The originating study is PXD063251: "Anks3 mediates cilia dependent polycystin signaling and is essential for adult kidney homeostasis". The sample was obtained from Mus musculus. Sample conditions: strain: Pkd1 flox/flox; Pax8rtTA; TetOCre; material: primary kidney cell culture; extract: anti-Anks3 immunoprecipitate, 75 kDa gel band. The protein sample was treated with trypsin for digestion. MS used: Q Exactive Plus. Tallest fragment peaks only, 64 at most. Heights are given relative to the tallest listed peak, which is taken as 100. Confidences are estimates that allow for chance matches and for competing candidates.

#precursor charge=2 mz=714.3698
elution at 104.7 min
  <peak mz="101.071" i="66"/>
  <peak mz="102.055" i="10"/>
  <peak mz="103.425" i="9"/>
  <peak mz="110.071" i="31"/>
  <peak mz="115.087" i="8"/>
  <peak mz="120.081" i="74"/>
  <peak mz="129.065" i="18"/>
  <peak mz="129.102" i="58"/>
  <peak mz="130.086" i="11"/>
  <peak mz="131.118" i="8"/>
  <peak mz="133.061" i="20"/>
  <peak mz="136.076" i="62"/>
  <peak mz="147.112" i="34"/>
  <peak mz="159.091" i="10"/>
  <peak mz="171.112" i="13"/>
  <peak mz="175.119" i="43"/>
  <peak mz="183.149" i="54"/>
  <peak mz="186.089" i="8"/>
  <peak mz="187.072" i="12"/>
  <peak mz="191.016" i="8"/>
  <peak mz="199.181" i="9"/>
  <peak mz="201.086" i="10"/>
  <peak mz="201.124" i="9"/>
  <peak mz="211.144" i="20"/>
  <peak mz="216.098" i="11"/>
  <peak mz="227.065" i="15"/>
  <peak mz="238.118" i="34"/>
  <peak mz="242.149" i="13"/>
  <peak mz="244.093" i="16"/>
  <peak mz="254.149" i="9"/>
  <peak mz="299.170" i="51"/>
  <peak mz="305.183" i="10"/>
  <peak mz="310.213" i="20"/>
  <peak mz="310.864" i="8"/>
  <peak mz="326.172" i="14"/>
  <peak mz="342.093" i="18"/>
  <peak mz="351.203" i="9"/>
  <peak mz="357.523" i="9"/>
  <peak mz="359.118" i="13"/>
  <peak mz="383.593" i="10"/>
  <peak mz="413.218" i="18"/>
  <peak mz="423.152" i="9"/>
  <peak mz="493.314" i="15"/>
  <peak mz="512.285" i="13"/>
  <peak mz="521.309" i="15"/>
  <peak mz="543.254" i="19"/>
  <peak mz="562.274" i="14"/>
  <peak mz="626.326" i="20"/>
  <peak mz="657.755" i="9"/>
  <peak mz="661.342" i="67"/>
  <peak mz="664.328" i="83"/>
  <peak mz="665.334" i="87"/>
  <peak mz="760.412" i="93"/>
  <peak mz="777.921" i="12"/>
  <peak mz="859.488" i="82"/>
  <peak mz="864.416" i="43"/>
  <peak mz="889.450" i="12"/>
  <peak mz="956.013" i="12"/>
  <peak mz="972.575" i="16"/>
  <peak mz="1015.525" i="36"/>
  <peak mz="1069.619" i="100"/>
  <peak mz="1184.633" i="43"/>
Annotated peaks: y1 (175.12) | y4 (562.27) | y5 (661.34) | y6 (760.41) | y7 (859.49) | y8 (972.58) | y9 (1069.62) | y10 (1184.63) | b2 (244.09) | b3 (359.12) | b2-17 (227.07) | b3-17 (342.09) | a2 (216.10) | internal PIV (310.21) | internal DPI (326.17) | Imm-Q (101.07)
Candidate sequences:
  DQDPIVVVNC[Carbamidomethyl]LR (confident)
Modified residues: carbamidomethylation on C10
Molecular formula: C60H102N18O20S
Backbone bonds with an ion: 8 of 11
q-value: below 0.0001
Observed mass: 1426.725 Da
Stretches of unproven order: D1-Q2, N9-L11